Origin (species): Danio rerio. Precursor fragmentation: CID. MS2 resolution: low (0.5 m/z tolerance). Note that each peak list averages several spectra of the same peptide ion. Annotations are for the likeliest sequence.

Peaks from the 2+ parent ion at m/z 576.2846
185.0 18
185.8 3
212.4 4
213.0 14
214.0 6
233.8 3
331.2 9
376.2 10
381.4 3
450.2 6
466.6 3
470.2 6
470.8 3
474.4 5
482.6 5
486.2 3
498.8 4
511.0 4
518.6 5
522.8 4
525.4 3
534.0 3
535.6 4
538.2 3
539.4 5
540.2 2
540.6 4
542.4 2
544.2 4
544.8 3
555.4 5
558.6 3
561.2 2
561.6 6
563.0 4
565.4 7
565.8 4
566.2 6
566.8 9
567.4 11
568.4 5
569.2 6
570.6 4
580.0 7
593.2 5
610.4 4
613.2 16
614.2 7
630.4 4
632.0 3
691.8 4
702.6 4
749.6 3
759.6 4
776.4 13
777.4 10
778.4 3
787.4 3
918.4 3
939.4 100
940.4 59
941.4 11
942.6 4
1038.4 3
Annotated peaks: 185.0 (a2); 213.0 (b2); 331.2 (y3-H2O); 376.2 (b3); 450.2 (y4); 539.4 (b4); 567.4 (p-H2O^2); 613.2 (y5); 614.2 (y5 13C); 776.4 (y6); 918.4 (b7); 939.4 (y7); 940.4 (y7 13C); 1038.4 (y8)
Possible identities:
1. IVYYYTDSK - confident, 99%
Formula: C55H78N10O17
Theoretical neutral mass: 1150.5546 Da
Cleavages seen: 6 of 8
Residues whose order the peaks leave open: T6-D7, S8-K9